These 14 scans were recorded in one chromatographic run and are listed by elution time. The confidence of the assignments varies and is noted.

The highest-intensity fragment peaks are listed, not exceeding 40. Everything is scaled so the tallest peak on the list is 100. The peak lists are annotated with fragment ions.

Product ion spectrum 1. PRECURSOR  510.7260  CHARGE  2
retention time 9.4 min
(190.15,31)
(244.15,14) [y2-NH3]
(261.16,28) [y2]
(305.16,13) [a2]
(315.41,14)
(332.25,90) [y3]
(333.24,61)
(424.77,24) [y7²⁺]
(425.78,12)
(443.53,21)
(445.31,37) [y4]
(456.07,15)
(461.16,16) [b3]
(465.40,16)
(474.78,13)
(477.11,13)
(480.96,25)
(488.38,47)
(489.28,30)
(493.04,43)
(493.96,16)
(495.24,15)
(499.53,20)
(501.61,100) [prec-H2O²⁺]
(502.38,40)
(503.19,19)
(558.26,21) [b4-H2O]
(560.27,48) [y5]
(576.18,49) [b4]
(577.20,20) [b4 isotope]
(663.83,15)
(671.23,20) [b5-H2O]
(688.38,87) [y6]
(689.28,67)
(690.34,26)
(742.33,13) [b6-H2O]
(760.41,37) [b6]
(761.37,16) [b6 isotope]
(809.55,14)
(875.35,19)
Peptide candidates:
1. (+57.02)-DC(+57.02)QDIANK (good)
Backbone bonds with an ion: 6 of 7; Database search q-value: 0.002

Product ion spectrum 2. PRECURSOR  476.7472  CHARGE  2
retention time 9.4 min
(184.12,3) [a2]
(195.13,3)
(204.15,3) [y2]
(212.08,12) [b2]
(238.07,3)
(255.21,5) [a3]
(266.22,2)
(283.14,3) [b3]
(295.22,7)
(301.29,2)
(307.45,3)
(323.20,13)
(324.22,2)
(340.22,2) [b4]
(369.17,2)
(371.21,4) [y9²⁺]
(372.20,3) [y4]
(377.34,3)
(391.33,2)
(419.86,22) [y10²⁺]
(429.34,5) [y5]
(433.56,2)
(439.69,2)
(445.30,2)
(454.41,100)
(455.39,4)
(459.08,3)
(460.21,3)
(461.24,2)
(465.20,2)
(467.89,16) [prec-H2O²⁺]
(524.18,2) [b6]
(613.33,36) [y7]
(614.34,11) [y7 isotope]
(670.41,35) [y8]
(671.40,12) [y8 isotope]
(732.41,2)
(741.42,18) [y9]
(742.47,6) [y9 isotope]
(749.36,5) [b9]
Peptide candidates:
1. (+57.02)-GPAGPSGPAGK (tentative)

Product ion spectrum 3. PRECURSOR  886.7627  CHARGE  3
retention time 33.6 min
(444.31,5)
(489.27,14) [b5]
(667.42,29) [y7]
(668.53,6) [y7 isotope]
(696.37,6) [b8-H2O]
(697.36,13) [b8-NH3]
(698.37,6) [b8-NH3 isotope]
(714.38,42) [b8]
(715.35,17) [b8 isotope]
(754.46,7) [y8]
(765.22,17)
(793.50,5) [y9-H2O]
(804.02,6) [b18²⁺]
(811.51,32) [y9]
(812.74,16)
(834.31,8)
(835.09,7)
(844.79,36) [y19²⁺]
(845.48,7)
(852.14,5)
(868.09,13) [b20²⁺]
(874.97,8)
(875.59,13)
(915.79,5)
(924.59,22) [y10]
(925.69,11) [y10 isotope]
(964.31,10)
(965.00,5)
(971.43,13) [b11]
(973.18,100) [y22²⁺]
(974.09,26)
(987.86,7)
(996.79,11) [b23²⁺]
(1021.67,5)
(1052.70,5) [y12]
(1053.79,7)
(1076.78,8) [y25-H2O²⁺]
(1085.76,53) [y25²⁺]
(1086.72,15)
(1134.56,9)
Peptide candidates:
1. GFP(+15.99)GNPGAP(+15.99)GSPGPAGQQGAIGSP(+15.99)GPAGPR (speculative)

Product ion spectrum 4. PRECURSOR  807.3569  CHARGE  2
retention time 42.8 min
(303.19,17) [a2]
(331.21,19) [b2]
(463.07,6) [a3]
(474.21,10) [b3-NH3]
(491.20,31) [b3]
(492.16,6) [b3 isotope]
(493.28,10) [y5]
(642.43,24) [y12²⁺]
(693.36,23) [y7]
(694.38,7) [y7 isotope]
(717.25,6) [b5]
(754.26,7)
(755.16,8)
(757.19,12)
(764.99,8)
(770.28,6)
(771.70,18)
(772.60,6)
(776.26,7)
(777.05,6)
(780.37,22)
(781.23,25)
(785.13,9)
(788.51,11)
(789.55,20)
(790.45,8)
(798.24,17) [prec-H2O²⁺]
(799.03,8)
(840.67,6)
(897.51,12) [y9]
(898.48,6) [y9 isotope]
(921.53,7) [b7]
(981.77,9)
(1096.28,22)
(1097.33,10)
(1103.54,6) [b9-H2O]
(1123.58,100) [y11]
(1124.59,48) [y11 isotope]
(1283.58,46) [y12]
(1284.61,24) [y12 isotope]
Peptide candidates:
1. (+57.02)-C(+57.02)LC(+57.02)PEGFSLSSSGR (speculative)

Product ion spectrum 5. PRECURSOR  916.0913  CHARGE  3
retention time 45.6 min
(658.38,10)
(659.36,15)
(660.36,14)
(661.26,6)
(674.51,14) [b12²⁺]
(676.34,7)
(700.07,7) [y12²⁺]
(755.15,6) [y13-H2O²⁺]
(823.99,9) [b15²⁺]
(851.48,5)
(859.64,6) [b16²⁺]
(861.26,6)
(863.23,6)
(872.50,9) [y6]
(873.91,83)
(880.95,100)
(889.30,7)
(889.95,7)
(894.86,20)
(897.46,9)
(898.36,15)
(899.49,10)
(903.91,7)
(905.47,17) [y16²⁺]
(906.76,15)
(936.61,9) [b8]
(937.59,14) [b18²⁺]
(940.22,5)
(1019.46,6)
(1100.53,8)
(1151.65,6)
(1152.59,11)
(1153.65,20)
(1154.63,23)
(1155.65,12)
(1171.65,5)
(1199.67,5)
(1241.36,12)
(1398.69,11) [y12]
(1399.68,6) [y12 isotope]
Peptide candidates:
1. HQGSELHFPSVQPSDAGVYIC(+57.02)TC(+57.02)R with an M+1 precursor (tentative)

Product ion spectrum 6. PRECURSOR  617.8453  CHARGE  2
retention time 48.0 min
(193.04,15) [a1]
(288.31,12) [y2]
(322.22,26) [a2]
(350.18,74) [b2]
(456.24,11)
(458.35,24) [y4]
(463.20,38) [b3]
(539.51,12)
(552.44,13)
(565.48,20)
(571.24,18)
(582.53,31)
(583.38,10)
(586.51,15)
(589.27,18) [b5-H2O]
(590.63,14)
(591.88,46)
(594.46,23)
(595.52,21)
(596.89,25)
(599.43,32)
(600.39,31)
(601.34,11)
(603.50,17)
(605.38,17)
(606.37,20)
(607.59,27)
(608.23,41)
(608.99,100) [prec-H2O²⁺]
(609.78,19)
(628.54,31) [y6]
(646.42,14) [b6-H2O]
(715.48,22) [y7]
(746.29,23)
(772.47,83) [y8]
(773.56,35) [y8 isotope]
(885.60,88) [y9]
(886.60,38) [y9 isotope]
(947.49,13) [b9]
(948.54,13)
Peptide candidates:
1. (+57.02)-YELGSGLAVLR (fair)
2. YE(+57.02)LGSGLAVLR (speculative)
The site of the modification is ambiguous.

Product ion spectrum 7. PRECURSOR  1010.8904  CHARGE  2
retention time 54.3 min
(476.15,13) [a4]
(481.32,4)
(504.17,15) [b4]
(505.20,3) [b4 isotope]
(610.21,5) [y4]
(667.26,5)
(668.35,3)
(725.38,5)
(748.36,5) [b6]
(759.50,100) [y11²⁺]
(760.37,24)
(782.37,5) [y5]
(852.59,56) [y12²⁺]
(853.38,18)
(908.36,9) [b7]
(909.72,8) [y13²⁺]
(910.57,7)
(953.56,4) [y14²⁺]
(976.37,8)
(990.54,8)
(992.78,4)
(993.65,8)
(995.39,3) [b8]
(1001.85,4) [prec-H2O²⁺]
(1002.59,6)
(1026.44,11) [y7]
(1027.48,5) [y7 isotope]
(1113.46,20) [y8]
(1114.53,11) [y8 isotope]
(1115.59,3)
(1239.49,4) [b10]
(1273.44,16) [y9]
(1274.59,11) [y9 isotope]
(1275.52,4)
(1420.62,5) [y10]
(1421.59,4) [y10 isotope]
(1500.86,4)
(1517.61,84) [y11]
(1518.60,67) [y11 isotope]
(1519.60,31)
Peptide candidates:
1. DSDWPFC(+57.02)SDED(+57.02)WNYK (tentative)
2. DSDWPFC(+57.02)SDEDWNYK(+57.02) (speculative)
3. DSDWPFC(+57.02)SDE(+57.02)DWNYK (speculative)
4. DSDWPFC(+57.02)SD(+57.02)EDWNYK (speculative)
The site of the modification is ambiguous.

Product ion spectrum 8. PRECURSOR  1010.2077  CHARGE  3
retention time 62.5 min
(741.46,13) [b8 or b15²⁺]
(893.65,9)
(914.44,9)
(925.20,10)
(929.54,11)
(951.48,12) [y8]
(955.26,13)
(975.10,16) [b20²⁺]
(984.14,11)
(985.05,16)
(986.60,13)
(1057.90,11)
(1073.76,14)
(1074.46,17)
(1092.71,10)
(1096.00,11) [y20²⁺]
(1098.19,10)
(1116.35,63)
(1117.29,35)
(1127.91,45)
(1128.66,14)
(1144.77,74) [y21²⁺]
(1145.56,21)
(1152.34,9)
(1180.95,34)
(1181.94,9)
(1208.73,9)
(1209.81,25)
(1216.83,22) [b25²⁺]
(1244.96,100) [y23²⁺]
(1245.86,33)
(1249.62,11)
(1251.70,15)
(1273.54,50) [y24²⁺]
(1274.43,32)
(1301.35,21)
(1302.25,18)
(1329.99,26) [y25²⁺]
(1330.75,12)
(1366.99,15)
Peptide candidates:
1. AGLELGAEPETIVNSGLISPEGLAIDH(+57.02)IR (speculative)
2. AGLELGAEPETIVNSGLISPEGLAID(+57.02)HIR (speculative)
The site of the modification is ambiguous.

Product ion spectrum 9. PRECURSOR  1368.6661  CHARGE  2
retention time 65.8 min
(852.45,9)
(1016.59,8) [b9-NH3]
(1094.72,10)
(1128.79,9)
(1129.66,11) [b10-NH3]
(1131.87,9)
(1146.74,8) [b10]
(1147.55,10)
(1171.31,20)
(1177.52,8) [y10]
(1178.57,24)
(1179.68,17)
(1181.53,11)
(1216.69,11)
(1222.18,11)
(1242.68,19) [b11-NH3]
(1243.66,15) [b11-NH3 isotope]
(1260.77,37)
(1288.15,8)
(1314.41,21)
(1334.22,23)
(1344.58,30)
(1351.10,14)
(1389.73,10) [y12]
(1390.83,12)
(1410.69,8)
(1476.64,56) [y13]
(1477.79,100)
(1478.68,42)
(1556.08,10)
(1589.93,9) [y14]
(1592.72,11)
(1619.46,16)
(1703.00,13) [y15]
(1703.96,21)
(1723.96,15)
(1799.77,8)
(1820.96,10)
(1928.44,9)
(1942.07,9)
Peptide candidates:
1. TFEGDIQELLISPDPQAAFQAC(+57.02)ER with an M+1 precursor (tentative)
2. TFEGDIQ(+0.98)ELLISPDPQAAFQAC(+57.02)ER (speculative)
The extra dalton could be deamidation or an isotope peak.

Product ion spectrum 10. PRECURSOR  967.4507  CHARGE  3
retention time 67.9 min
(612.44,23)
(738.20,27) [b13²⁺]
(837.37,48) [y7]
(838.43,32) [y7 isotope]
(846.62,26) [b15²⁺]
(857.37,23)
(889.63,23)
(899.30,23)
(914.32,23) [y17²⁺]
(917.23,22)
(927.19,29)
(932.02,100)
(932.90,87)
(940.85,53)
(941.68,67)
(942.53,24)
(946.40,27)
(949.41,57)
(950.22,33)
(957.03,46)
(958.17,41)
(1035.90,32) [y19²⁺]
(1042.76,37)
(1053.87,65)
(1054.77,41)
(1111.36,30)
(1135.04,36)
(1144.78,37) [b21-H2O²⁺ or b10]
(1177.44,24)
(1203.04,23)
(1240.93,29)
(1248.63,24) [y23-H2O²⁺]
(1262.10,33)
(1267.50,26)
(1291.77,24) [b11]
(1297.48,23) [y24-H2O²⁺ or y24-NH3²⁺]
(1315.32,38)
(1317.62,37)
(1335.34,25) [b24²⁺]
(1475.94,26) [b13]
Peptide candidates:
1. EC(+57.02)PVFPTELAFALDTSEGVNQDTFGR (tentative)

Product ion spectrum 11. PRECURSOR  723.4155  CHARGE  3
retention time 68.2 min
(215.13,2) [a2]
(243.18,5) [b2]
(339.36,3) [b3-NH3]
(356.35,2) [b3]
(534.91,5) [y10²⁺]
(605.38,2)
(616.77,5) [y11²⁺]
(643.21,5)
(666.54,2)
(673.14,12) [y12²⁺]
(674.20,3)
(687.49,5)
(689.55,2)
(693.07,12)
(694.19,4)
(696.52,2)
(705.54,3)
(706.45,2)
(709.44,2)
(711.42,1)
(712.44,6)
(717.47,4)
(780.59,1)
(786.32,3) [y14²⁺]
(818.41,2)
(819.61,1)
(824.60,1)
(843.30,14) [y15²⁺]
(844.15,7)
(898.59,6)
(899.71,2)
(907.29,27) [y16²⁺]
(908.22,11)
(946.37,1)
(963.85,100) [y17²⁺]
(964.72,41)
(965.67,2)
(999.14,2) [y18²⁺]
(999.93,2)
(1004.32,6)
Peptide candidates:
1. (+57.02)-NALQNIILYHLTPGVFIGK (good)
Backbone bonds with an ion: 8 of 18; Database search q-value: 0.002

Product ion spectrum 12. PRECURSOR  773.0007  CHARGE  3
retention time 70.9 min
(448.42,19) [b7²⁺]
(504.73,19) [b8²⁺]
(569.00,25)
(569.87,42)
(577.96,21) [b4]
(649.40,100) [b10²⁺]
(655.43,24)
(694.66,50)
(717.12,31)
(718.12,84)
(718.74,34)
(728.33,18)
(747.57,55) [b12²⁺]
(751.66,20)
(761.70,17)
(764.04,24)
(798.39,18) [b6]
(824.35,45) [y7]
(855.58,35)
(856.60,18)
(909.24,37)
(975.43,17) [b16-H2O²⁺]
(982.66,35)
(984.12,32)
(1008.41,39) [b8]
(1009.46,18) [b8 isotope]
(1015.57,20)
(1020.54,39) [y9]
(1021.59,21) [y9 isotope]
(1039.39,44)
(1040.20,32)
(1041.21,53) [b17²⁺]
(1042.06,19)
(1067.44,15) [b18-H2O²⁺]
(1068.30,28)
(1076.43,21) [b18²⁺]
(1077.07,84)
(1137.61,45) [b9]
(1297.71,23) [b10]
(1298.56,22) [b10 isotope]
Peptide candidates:
1. C(+57.02)PC(+57.02)C(+57.02)YGPLEC(+57.02)PVFPTELAF (good)
Backbone bonds with an ion: 9 of 18

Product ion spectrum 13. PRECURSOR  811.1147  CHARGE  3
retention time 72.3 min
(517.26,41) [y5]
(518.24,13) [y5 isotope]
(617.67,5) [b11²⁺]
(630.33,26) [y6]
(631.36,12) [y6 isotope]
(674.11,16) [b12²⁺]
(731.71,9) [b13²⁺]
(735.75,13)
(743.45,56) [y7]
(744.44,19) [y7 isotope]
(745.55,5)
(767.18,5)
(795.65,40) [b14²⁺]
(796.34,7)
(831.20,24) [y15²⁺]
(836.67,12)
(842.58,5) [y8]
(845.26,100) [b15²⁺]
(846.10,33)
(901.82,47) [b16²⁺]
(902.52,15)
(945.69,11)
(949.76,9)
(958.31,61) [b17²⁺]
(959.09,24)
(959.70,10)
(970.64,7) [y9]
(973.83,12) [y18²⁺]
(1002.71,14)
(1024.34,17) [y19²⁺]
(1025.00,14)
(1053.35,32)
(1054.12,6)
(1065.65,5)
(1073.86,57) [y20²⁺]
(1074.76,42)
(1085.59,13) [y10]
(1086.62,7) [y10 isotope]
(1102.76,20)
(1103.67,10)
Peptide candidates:
1. (+57.02)-DIVTNNGVIHLIDQVLIPDSAK (tentative)
2. D(+57.02)IVTNNGVIHLIDQVLIPDSAK (speculative)
The site of the modification is ambiguous.

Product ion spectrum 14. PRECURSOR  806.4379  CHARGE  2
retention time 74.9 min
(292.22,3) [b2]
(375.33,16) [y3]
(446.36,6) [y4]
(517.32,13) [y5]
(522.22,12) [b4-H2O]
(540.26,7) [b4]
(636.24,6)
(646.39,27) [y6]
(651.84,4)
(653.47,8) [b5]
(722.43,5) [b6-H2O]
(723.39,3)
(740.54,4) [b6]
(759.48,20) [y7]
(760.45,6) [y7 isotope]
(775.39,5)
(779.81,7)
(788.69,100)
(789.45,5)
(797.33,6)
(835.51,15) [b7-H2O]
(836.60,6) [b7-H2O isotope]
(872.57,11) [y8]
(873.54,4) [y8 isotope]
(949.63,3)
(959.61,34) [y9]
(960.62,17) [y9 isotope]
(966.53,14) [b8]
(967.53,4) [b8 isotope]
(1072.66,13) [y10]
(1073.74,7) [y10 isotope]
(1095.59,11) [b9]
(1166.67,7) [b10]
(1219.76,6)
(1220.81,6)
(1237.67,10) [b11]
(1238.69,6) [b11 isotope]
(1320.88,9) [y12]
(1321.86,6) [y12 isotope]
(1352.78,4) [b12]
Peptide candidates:
1. (+57.02)-FSTFLSLLEAADLK (tentative)

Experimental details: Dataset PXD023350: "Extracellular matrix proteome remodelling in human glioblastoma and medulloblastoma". Material from Homo sapiens was analysed. Conditions of this sample: material: brain tissue; extract: decellularized extracellular matrix. Proteins were proteolysed with trypsin. Acquisition: CID on LTQ Orbitrap Velos. Low-resolution MS/MS; allow 0.5 m/z on fragment masses.